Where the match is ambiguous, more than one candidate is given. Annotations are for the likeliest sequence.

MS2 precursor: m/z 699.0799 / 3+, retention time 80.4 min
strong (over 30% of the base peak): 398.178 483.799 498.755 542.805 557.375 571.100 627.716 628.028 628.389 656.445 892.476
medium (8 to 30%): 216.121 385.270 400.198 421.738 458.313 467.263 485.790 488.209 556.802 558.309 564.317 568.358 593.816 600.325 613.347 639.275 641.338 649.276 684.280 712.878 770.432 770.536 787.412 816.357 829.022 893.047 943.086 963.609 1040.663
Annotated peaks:
y4: 458.313
y5: 557.375
y6: 656.445
y7^2: 385.270
y17^3: 627.716
y11-NH3^2: 568.358
Peptide candidates:
1. VDPENFKLLGNVLVVVLAR | 0.60
2. something else | 0.40
Measured neutral mass: 2094.218 Da

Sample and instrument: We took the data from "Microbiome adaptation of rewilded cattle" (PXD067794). Species: Bos taurus. Digest: trypsin. Measured on timsTOF Pro.